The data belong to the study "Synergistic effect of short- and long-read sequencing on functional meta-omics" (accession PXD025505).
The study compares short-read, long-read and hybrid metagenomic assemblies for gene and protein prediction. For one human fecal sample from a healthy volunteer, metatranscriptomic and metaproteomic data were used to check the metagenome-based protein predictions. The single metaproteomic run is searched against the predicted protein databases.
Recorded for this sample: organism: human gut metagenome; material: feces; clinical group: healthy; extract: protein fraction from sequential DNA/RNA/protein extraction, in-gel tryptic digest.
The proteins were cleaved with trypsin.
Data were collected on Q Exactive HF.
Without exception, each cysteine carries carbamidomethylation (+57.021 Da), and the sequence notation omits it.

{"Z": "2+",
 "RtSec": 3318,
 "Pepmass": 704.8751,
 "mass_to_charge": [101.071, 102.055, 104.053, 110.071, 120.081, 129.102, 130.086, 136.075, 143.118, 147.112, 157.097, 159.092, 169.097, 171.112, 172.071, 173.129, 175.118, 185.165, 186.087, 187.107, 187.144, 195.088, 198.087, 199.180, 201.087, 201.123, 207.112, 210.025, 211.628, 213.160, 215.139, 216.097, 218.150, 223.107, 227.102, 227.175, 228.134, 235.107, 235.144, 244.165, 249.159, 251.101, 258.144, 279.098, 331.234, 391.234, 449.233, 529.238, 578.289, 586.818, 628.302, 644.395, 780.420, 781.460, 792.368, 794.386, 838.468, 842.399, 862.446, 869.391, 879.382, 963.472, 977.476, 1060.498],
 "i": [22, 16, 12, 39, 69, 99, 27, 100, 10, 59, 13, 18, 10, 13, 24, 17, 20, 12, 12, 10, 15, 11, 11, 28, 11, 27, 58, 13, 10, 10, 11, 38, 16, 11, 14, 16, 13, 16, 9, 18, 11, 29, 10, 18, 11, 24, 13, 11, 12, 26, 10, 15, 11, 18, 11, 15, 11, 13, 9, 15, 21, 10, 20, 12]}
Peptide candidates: {"TNAGVQYLLSQSK": "probable"}
Modifications: none | Chemical formula: C61H101N17O21 | Precursor error: -0.1 ppm | Explained intensity: 29% | Bond coverage: 4 of 12 | Order not fixed by the main ion series: T1-N2, A3-Q6, Y7-L9, S10-S12
Fragment annotation: 136.075 (imm. Y), 129.102 (y1-18), 147.112 (y1), 216.097 (b2), 130.086 (y1-17), 101.071 (imm. Q), 449.233 (y4), 198.087 (b2-18), 838.468 (y7)